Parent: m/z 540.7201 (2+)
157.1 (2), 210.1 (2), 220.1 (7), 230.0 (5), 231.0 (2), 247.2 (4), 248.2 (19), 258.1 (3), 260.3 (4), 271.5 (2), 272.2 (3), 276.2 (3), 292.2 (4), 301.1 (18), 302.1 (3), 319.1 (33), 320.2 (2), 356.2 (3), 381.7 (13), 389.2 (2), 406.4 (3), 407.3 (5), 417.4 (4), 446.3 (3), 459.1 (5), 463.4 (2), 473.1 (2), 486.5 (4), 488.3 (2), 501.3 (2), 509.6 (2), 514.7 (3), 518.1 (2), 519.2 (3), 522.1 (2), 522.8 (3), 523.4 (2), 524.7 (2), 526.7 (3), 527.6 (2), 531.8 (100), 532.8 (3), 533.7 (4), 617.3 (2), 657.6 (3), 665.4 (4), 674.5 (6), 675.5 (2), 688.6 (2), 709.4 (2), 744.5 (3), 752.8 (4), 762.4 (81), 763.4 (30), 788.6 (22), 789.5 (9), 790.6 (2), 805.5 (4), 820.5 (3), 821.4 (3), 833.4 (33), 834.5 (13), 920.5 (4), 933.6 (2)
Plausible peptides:
1. C(cam)SAPEEMEK (0.99)
PTMs: carbamidomethylation on C1
Backbone bonds with an ion: 6 of 8
Protein match: Kinetoplast polyadenylation/uridylation factor 1 (10C8.390, Q587F7)
Protein positions: 866-874
What each peak is:
157.1 2 ?
210.1 2 ?
220.1 7 a2
230.0 5 ?
231.0 2 ?
247.2 4 ?
248.2 19 b2
258.1 3 ?
260.3 4 ?
271.5 2 ?
272.2 3 ?
276.2 3 y2
292.2 4 ?
301.1 18 b3-H2O
302.1 3 ?
319.1 33 b3
320.2 2 ?
356.2 3 ?
381.7 13 y6++
389.2 2 y3-H2O
406.4 3 ?
407.3 5 y3
417.4 4 ?
446.3 3 ?
459.1 5 ?
463.4 2 ?
473.1 2 ?
486.5 4 ?
488.3 2 ?
501.3 2 ?
509.6 2 ?
514.7 3 ?
518.1 2 ?
519.2 3 y4-NH3
522.1 2 ?
522.8 3 ?
523.4 2 ?
524.7 2 ?
526.7 3 ?
527.6 2 ?
531.8 100 p-H2O++
532.8 3 ?
533.7 4 ?
617.3 2 ?
657.6 3 ?
665.4 4 y5
674.5 6 ?
675.5 2 ?
688.6 2 ?
709.4 2 ?
744.5 3 y6-H2O
752.8 4 ?
762.4 81 y6
763.4 30 y6 iso1
788.6 22 ?
789.5 9 ?
790.6 2 ?
805.5 4 ?
820.5 3 ?
821.4 3 ?
833.4 33 y7
834.5 13 y7 iso1
920.5 4 y8
933.6 2 ?

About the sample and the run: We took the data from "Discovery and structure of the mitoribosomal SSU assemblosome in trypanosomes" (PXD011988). Sample species: Trypanosoma brucei brucei TREU927. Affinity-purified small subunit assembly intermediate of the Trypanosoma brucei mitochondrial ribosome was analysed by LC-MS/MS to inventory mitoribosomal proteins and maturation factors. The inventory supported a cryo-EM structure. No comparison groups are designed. Conditions of this sample: strain: TREU927; material: affinity-purified mitoribosomal small subunit assembly intermediate. The digesting enzyme was trypsin. MS instrument: LTQ Orbitrap Elite. Fragments were measured at unit resolution, so match them within 0.5 m/z.